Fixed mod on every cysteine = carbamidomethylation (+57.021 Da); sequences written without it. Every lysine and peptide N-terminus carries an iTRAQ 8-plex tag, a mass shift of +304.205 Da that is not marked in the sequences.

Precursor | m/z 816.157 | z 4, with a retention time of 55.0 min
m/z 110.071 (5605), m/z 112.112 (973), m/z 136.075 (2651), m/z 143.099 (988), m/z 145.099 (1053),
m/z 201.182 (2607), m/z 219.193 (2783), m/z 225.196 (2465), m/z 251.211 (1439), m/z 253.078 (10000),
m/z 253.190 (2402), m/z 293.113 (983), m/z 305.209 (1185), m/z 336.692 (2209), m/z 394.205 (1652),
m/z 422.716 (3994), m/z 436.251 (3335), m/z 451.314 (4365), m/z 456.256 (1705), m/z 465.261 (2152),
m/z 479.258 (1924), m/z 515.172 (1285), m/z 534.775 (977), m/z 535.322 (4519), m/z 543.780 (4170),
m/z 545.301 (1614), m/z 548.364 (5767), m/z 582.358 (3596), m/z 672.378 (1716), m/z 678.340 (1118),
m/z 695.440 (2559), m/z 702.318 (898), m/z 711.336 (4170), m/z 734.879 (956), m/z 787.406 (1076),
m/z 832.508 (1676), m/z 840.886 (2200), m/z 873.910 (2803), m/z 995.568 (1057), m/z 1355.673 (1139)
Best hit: MVHN(+0.98)GIEYGDMQLICEAYHLMK [secure]
Theoretical neutral mass: 3260.5952 Da | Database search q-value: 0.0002 | Source protein: 6-phosphogluconate dehydrogenase, decarboxylating (C7M84_002841, A0A423TPQ2) | Taxon: Penaeus vannamei | Precursor neutral mass: 3260.599 Da
Ion assignments:
m/z 110.071 (5605) imm. H, m/z 112.112 (973) n/a, m/z 136.075 (2651) imm. Y, m/z 143.099 (988) n/a, m/z 145.099 (1053) n/a,
m/z 201.182 (2607) n/a, m/z 219.193 (2783) n/a, m/z 225.196 (2465) n/a, m/z 251.211 (1439) n/a, m/z 253.078 (10000) n/a,
m/z 253.190 (2402) n/a, m/z 293.113 (983) internal EY, m/z 305.209 (1185) tag ion, m/z 336.692 (2209) b3(2+), m/z 394.205 (1652) b4(2+),
m/z 422.716 (3994) b5(2+), m/z 436.251 (3335) b1, m/z 451.314 (4365) y1, m/z 456.256 (1705) n/a, m/z 465.261 (2152) n/a,
m/z 479.258 (1924) b6(2+), m/z 515.172 (1285) n/a, m/z 534.775 (977) b7-18(2+), m/z 535.322 (4519) b2, m/z 543.780 (4170) b7(2+),
m/z 545.301 (1614) n/a, m/z 548.364 (5767) n/a, m/z 582.358 (3596) y2, m/z 672.378 (1716) b3, m/z 678.340 (1118) y8(2+),
m/z 695.440 (2559) y3, m/z 702.318 (898) n/a, m/z 711.336 (4170) b10(2+), m/z 734.879 (956) y9(2+), m/z 787.406 (1076) b4,
m/z 832.508 (1676) y4, m/z 840.886 (2200) b12(2+), m/z 873.910 (2803) n/a, m/z 995.568 (1057) y5, m/z 1355.673 (1139) y8

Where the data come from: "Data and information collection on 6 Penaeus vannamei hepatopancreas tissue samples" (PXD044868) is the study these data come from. The sample was prepared from Penaeus vannamei. Recorded for this sample: material: hepatopancreas; treatment: white spot syndrome virus infection; time: 12 h post infection. The peptides result from digestion with trypsin. Instrument = Q Exactive HF.